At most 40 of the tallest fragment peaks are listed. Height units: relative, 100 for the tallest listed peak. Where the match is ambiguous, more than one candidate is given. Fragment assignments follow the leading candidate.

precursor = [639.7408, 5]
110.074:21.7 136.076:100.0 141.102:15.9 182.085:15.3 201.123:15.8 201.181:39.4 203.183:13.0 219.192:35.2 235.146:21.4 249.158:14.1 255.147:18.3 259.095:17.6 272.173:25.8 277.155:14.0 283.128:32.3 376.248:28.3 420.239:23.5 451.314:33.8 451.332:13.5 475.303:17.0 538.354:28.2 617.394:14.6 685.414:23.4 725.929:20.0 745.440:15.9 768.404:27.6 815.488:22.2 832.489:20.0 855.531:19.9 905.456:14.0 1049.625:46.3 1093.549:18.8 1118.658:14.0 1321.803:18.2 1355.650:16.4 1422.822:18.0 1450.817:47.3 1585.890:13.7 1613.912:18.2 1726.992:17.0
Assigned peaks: y_2 +PR = 272.17, y_7 = 768.40, y_8 +H = 905.46, y_10 +ST = 1093.55, y_12 +YV = 1355.65, b_1 +(itraq8)-D = 420.24, b_3 2+ +K(itraq8)P = 475.30, b_7 = 1321.80, b_8 +E = 1450.82, b_8 2+ = 725.93, b_9 +Y = 1613.91, b_10 +L = 1726.99, y_2-NH3 = 255.15, int YL = 277.16, imm. H = 110.07, imm. Y = 136.08
Proposed peptide: (itraq8)-DK(itraq8)PTLTGEYLIYVSTHENPGVPR
Probability correct: 99%
Explained intensity: 44%; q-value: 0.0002; Observed mass: 3193.668 Da; Order not fixed by the main ion series: K2-P3, T4-G7, Y12-V13, S14-T15, E17-V21, P22-R23

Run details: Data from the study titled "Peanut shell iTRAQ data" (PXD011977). The sample was sourced from Arachis hypogaea. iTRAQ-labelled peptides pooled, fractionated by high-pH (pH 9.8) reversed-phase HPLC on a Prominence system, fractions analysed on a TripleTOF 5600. Recorded for this sample: run type: fraction series; material: shell; extract: high-pH reversed-phase peptide fraction; itraq channels: mixed treatment conditions. The protease here was trypsin. Instrument for these spectra: TripleTOF 5600.